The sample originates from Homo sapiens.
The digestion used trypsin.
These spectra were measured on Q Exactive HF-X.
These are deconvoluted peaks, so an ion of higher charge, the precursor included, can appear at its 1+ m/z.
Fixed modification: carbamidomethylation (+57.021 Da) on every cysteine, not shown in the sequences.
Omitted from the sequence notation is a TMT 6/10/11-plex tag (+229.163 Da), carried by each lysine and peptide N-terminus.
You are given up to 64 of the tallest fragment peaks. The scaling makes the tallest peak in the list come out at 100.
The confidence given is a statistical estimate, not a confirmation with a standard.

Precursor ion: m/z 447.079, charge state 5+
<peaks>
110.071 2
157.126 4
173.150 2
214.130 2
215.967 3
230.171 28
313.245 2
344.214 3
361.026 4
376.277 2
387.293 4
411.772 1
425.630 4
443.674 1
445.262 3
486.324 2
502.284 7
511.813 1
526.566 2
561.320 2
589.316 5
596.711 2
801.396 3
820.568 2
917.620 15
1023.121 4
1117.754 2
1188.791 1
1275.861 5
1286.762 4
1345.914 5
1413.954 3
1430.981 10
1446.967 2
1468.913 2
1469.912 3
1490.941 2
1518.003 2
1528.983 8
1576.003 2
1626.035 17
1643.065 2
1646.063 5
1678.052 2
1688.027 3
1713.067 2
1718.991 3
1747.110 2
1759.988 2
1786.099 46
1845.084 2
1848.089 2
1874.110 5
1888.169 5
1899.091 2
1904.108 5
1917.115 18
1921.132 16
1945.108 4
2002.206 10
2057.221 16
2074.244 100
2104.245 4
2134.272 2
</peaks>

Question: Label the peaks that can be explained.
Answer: 376.277 = y1 +K | 820.568 = y3 +SK | 917.620 = y4 +P | 425.630 = y5(3+) +K | 1430.981 = y6 +R | 1643.065 = y8 +PD | 1888.169 = y11 +TGS | 344.214 = b1 +N | 445.262 = b2 +T | 502.284 = b3 +G | 589.316 = b4 +S | 801.396 = b6 +PD | 1413.954 = y6-17 | 1528.983 = y7-17 | 1626.035 = y8-17 | 1713.067 = y9-17 | 561.320 = a4 | 443.674 = p-17(5+) | 230.171 = intact tag

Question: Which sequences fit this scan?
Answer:
1. NTGSPDRKPSKK, probability 99%

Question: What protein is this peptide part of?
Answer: Tyrosine-protein kinase BAZ1B (BAZ1B, Q9UIG0), residues 309 to 320.

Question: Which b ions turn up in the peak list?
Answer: b1, b2, b3, b4 and b6.